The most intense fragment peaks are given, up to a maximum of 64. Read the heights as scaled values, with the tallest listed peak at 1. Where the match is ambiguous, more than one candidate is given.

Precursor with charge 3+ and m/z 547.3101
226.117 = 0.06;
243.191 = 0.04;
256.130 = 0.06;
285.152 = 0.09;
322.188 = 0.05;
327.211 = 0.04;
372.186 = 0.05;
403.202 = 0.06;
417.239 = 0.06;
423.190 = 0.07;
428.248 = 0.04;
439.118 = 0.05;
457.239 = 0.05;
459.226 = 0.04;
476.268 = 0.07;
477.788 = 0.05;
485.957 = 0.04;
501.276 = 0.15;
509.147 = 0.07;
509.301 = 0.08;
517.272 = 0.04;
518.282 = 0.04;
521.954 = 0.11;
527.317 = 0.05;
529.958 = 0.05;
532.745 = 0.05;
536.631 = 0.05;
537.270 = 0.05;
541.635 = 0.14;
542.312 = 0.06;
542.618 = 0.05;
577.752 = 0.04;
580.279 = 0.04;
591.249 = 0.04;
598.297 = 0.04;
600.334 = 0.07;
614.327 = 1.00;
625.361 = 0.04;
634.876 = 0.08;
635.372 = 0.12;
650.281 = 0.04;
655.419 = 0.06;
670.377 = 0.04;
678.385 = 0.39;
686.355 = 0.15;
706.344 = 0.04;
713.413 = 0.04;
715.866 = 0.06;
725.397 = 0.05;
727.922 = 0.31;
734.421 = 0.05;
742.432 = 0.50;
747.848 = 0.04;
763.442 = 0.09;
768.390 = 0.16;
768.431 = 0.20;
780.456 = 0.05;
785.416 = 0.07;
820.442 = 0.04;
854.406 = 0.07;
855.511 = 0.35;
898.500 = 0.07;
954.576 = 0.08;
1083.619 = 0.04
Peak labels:
  517.272 y4
  614.327 y5 +P
  742.432 y6 +K
  855.511 y7 +I
  428.248 y7++
  954.576 y8 +V
  477.788 y8++
  1083.619 y9 +E
  542.312 y9++
  634.876 y10++ +K(+57.02)
  678.385 y11++ +S
  727.922 y12++ +V
  763.442 y13++ +A
  285.152 b3 +NAV
  372.186 b4 +S
  686.355 b6 +K(+57.02)E
  785.416 b7 +V
  898.500 b8 +I
  725.397 y6-NH3
  768.390 b7-NH3
  541.635 precursor-NH3+++
  226.117 internal-PQ
  527.317 internal-K(+57.02)EVI
Top candidate: NAVSK(+57.02)EVIKPQVDR
Probability correct: 0.90
Modifications: carbamidomethylation on K5 | Formula: C70H122N22O23 | Error: +1.9 ppm | Cleavages seen: 10 of 13

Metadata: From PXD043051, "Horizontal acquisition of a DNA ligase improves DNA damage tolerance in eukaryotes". Species of origin: Adineta vaga. Sample details: material: whole animal soluble protein extract. The digest was prepared with trypsin. The peptides were measured on timsTOF Pro.